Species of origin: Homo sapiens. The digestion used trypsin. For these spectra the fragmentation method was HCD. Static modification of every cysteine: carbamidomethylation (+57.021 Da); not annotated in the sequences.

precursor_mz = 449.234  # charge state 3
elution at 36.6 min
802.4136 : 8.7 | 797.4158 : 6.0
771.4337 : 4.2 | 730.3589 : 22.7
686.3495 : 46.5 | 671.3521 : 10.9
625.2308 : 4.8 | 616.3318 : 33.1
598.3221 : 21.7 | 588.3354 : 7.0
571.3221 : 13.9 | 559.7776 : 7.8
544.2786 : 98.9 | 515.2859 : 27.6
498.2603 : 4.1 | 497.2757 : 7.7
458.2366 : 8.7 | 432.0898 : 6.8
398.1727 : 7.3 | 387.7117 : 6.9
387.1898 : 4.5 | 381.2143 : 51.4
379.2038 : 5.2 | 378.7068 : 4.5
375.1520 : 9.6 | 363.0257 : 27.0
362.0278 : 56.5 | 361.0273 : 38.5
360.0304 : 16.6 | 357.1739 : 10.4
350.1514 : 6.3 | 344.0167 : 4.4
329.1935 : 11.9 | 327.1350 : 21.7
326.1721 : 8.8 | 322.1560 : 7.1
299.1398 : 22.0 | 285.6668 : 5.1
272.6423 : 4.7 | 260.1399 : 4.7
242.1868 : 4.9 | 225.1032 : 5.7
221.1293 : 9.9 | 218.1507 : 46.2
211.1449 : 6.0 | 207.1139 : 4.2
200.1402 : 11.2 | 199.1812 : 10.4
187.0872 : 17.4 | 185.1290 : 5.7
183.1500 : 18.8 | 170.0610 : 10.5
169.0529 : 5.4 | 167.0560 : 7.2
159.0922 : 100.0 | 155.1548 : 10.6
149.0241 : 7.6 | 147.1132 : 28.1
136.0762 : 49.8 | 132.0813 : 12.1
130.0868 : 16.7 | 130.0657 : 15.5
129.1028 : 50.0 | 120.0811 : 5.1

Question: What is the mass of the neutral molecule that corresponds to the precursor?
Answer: Using (m/z − 1.00728) × 3, the mass is 1344.680 Da.

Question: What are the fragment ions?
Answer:
mz,ion
147.1132,y1
218.1507,y2
381.2143,y3
544.2786,y4
272.6423,y4(2+)
730.3589,y5
242.1868,b2
515.2859,b5
616.3318,b6
802.4136,b7
129.1028,y1-18
130.0868,y1-17
200.1402,y2-18
497.2757,b5-18
498.2603,b5-17
598.3221,b6-18
588.3354,a6
299.1398,int(YY-28)
322.1560,int(WY-28)
327.1350,int(YY)
350.1514,int(WY)
375.1520,int(GTDT)
387.1898,int(LGTD)
398.1727,int(YYA)
136.0762,imm Y
159.0922,imm W

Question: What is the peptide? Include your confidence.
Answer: KLGTDTWYYAK
Posterior probability: 0.99
Not ruled out: n/a

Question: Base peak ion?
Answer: m/z 159.0922 corresponds to imm W, i.e. the immonium ion of tryptophan.